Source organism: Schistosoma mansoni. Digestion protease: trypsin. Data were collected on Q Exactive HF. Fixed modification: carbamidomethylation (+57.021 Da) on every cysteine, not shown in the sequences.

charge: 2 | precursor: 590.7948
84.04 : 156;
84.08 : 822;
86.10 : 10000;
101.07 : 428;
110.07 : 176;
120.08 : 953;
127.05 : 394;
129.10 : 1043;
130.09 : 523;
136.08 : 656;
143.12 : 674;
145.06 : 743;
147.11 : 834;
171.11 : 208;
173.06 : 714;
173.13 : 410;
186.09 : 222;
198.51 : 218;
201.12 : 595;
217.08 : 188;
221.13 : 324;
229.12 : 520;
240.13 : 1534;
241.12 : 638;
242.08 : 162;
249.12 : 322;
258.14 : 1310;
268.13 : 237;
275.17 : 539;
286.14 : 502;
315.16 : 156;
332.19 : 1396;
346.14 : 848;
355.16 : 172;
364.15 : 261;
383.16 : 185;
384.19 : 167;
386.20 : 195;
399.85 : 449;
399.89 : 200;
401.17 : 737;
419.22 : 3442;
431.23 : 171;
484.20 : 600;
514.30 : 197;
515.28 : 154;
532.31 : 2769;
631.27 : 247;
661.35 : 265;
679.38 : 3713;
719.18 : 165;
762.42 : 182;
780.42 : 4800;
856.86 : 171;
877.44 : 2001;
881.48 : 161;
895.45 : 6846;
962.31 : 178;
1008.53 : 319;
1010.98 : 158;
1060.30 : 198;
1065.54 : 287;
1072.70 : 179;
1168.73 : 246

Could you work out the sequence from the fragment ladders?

For the precursor at m/z 590.7948 in charge state 2+, the neutral mass is 1179.575 Da.

The y series is read from the C-terminus and starts from water plus a proton (19.018):
y1 147.11: +128.09 = K
y2 275.17: +128.06 = Q
y3 332.19: +57.02 = G
y4 419.22: +87.03 = S
y5 532.31: +113.09 = L/I
y6 679.38: +147.07 = F
y7 780.42: +101.04 = T
y8 895.45: +115.03 = D
y9 1008.53: +113.08 = L/I
End of the y ladder to MH+: 172.05 = tentatively D + G, order unknown

b ions: N-terminus first, starting mass one proton (1.007):
b2 173.06: +172.05 = tentatively D + G, order unknown
b3 286.14: +113.08 = L/I
b4 401.17: +115.03 = D

Together the steps give <gap 172.05>LDTFLSGQK, with each open stretch written as its mass. L is written for L/I.

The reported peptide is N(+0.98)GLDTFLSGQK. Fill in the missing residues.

172.05 Da is N(+0.98)G, whose residues add up to 172.048.
Total: 1179.577 Da calculated, 1179.575 Da from the precursor.

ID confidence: 0.99
Peak identities:
84.04 → imm Q-NH3
84.08 → imm K-NH3
86.10 → imm L/I
101.07 → imm Q
120.08 → imm F
129.10 → y1-H2O
130.09 → y1-NH3
143.12 → GL-CO internal
145.06 → a2
147.11 → y1
171.11 → GL internal
173.06 → b2
173.13 → LS-CO internal
186.09 → GQ internal
201.12 → LS internal
217.08 → DT internal
221.13 → TF-CO internal
229.12 → LD internal
249.12 → TF internal
258.14 → a3
268.13 → b3-H2O
275.17 → y2
286.14 → b3
315.16 → y3-NH3
332.19 → y3
346.14 → DTF-H2O internal
364.15 → DTF internal
383.16 → b4-H2O
386.20 → LSGQ internal
401.17 → b4
419.22 → y4
484.20 → b5-H2O
514.30 → y5-H2O
515.28 → y5-NH3
532.31 → y5
631.27 → b6-H2O
679.38 → y6
762.42 → y7-H2O
780.42 → y7
877.44 → y8-H2O
895.45 → y8
1008.53 → y9